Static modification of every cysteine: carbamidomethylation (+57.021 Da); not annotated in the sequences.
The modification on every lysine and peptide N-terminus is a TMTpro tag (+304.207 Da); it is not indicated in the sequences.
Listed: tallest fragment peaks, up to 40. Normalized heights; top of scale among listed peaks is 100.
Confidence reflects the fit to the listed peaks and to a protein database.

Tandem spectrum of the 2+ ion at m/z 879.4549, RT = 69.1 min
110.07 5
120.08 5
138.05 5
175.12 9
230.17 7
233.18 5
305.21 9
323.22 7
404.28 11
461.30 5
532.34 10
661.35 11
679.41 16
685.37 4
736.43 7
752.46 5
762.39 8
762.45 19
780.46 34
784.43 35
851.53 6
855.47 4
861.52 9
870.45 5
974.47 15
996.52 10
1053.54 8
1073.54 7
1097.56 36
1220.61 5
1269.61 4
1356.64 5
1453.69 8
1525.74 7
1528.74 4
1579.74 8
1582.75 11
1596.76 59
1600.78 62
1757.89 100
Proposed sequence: PSGDTPDVFISYR, probability 0.99
Modifications: only the fixed ones | Matched intensity: 46% | Bond coverage: 8 of 12 | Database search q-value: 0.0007 | Protein: NAD(+) hydrolase SARM1 (Sarm1, D3ZUM2) | Residues: 557-569
Assignments: 1757.89: precursor | 1097.56: y9 | 784.43: y6 | 974.47: b7 | 661.35: b4 | 996.52: y8 | 305.21: whole tag | 175.12: y1 | 762.39: b5 | 1073.54: b8 | 1220.61: b9 | 120.08: imm F | 461.30: a2 | 1356.64: y12 | 870.45: precursor-18^2+ | 685.37: y5 | 1269.61: y11

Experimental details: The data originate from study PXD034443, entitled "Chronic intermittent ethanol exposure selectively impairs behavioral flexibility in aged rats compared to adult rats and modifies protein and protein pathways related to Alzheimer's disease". The sample analysed here came from Rattus norvegicus. Conditions of this sample: material: hippocampus; time: aged (70 weeks old at start); tmt mix: ethanol gavage and water gavage rats; fraction: 21. Protein digestion was performed with trypsin. Acquisition was done on Q Exactive HF.